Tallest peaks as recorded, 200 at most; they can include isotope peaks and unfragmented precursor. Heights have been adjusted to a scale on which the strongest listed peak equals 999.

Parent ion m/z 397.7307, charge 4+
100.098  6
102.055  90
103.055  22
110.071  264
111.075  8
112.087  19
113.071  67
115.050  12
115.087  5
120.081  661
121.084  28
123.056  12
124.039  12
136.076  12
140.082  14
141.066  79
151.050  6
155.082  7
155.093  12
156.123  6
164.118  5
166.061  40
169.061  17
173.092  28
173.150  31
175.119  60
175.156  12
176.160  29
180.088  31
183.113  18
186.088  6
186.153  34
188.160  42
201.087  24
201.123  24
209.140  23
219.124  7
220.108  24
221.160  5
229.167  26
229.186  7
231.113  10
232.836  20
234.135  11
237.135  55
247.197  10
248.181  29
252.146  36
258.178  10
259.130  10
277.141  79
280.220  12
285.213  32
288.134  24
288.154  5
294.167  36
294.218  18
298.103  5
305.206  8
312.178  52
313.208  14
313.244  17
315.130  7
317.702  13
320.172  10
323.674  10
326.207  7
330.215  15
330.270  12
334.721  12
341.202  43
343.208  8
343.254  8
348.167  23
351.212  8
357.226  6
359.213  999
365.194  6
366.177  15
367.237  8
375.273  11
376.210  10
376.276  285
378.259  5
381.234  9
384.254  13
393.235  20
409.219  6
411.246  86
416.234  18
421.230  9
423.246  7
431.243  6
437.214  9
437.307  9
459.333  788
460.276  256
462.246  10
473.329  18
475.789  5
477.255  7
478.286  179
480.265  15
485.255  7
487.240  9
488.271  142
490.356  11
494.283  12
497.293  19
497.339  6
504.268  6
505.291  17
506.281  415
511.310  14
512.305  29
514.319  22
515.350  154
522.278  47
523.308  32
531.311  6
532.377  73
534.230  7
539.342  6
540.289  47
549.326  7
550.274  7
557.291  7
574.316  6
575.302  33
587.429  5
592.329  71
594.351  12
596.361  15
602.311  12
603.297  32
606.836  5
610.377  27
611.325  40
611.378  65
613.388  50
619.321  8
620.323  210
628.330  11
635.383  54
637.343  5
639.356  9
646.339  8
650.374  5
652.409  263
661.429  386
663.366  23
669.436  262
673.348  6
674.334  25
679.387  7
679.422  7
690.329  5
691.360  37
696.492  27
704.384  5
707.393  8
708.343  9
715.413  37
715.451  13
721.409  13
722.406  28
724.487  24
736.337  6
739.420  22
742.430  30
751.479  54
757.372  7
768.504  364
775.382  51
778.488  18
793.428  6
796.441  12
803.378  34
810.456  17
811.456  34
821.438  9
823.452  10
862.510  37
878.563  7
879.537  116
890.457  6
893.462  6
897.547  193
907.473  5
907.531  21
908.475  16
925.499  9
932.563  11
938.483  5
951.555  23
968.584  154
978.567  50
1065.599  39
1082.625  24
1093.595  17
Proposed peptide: (tmt)-EFNAEVHRK(tmt)
Assignment confidence: 0.99
Molecular formula: C65[13C]8H116N18[15N]2O19
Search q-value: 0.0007
Protein: Large ribosomal subunit protein uL18 (RPL5, P46777)
Annotated peaks:
- E immonium, 102.06
- H immonium, 110.07
- H immonium 13C, 111.08
- R-NH3 immonium, 112.09
- F immonium, 120.08
- F immonium 13C, 121.08
- int AE-CO, 173.09
- int NA, 186.09
- int AE, 201.09
- int VH-CO, 209.14
- int VH, 237.14
- y(2)-NH3++, 258.18
- int HR, 294.17
- int NAE, 315.13
- int EVH-H2O, 348.17
- b(1), 359.21
- int EVH, 366.18
- y(1), 376.28
- int VHR, 393.24
- int AEVH, 437.21
- y(6)-H2O++, 475.79
- a(2), 478.29
- b(2)-H2O, 488.27
- b(2), 506.28
- y(2)-NH3, 515.35
- int EVHR, 522.28
- y(2), 532.38
- a(3), 592.33
- b(3)-H2O, 602.31
- b(3)-NH3, 603.30
- y(8)-NH3++, 606.84
- b(3), 620.32
- y(3)-NH3, 652.41
- a(4), 663.37
- y(3), 669.44
- b(4)-H2O, 673.35
- b(4)-NH3, 674.33
- b(4), 691.36
- y(4)-NH3, 751.48
- y(4), 768.50
- b(5)-NH3, 803.38
- y(5)-H2O, 879.54
- y(5), 897.55
- y(6)-NH3, 951.56
- y(6), 968.58
- y(7)-NH3, 1065.60
- y(7), 1082.63

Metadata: The sample analysed here came from Homo sapiens. Recorded for this sample: material: secretome (cell culture supernatant). Enzyme used for proteolysis: trypsin. Tandem mass spectra were obtained on Q Exactive.